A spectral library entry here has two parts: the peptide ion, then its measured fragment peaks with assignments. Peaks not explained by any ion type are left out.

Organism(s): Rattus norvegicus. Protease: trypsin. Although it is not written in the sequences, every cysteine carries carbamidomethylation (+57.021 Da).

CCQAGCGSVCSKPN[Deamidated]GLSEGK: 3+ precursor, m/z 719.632
[101.07,21](imm. Q) [102.06,11](imm. E) [129.10,100](y1-H2O) [130.09,28](y1-NH3) [133.04,65](a1)
[147.11,42](y1) [186.12,10](y2-H2O) [204.13,37](y2) [258.14,9](y5-H2O^2+) [289.10,9](internal AGC)
[293.07,10](a2) [315.17,10](y3-H2O) [321.07,34](b2) [333.18,10](y3) [376.16,13](internal CSK)
[420.21,17](y4) [449.13,22](b3) [590.31,20](y6) [802.39,53](y8) [1017.51,9](y10)
[1177.55,9](y11)
P(correct): 98%

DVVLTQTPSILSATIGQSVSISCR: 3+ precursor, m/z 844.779
[101.07,16](imm. Q) [157.10,7](internal PS-CO) [167.08,11](internal PS-H2O) [171.11,9](internal IG) [173.13,8](internal SI-CO)
[175.12,25](y1) [183.11,5](internal SI-H2O) [185.09,20](internal PS) [185.16,11](internal VL-CO) [186.09,9](internal GQ)
[187.11,74](a2) [187.14,12](internal LT-CO) [197.13,5](internal LT-H2O) [201.12,11](internal SI) [212.10,8](internal TQ-H2O)
[213.16,9](internal VL) [215.10,100](b2) [215.14,15](internal LT) [230.11,20](internal TQ) [280.16,15](internal PSI-H2O)
[298.17,17](internal PSI) [314.17,84](b3) [318.12,11](y2-NH3) [331.16,10](internal TQT) [335.15,7](y2)
[399.22,8](internal TPSI) [422.18,41](y3) [427.25,13](b4) [528.30,10](b5) [535.26,9](y4)
[622.30,48](y5) [721.36,19](y6) [757.40,9](b7) [808.39,33](y7) [936.45,17](y8)
[976.45,9](y9-NH3) [993.47,81](y9) [1106.56,16](y10) [1207.60,13](y11) [1365.68,15](y13)
P(correct): 99%